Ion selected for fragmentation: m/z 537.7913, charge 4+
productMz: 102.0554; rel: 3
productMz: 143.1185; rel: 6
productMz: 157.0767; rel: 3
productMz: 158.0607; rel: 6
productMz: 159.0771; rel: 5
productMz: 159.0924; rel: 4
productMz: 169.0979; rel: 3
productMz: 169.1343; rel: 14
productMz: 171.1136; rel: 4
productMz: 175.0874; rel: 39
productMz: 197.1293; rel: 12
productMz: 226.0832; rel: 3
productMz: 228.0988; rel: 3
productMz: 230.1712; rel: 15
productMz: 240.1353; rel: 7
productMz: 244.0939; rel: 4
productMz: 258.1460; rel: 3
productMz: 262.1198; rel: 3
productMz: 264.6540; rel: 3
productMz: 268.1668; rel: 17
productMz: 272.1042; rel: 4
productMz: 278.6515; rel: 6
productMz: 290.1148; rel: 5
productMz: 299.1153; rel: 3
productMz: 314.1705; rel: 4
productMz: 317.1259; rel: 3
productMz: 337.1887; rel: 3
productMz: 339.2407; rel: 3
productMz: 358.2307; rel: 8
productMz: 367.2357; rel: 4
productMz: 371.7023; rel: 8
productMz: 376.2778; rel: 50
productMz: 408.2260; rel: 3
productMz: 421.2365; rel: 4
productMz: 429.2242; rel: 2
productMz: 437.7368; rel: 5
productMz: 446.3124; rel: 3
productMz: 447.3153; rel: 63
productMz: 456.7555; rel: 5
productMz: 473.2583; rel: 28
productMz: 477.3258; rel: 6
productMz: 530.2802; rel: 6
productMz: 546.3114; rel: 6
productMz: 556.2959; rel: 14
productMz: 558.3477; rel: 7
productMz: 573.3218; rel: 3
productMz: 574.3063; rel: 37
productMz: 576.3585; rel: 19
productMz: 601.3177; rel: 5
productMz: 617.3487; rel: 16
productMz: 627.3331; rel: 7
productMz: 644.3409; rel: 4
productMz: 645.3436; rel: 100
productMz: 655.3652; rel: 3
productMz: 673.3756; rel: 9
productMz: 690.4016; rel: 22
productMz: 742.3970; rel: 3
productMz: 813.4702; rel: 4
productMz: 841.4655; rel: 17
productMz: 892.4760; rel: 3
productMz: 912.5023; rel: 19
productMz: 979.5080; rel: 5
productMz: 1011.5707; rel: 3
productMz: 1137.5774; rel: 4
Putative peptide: [+229.1629]-QDTAPVAVSASW[+15.9949]NEAK[+229.1629] - 90%
Mods: a TMT 6/10/11-plex tag on the N-terminus, oxidation on W12 and a TMT 6/10/11-plex tag on K16
Theoretical neutral mass: 2147.1264 Da
Explained intensity: 83%
Order not shown by the fragments: S9-A10
Peak identities: 102.0554 is immonium E, 143.1185 is internal VA-CO, 159.0771 is internal SA, 159.0924 is immonium W, 169.0979 is internal AP, 169.1343 is internal PV-CO, 171.1136 is internal VA, 197.1293 is internal PV, 226.0832 is internal NE-H2O, 230.1712 is intact tag, 240.1353 is internal AVS-H2O, 244.0939 is internal NE, 258.1460 is internal AVS, 262.1198 is internal SW[+15.9949]-CO, 268.1668 is internal APV, 272.1042 is internal SW[+15.9949]-H2O, 290.1148 is internal SW[+15.9949], 317.1259 is internal W[+15.9949]N, 337.1887 is y4-NH3++, 358.2307 is b1, 367.2357 is internal PVAV, 376.2778 is y1, 437.7368 is y5-H2O++, 447.3153 is y2, 473.2583 is b2, 546.3114 is a3, 556.2959 is b3-H2O, 558.3477 is y3-H2O, 574.3063 is b3, 576.3585 is y3, 617.3487 is a4, 627.3331 is b4-H2O, 645.3436 is b4, 673.3756 is y4-NH3, 690.4016 is y4, 742.3970 is b5, 813.4702 is a6, 841.4655 is b6, 892.4760 is y5, 912.5023 is b7, 979.5080 is y6, 1011.5707 is b8, 1137.5774 is y8

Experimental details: This sample is of Desulfitobacterium hafniense DCB-2 origin. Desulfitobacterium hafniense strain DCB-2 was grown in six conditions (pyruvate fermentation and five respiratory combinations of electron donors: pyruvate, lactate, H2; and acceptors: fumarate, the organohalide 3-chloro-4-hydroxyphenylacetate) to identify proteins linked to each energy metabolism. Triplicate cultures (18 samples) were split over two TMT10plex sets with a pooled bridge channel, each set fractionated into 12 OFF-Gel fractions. Sample details: strain: DCB-2; material: cells; extract: OFF-Gel peptide fraction; fraction: 01. The digesting enzyme was trypsin. Precursors were fragmented using HCD; instrument: Orbitrap Fusion Lumos.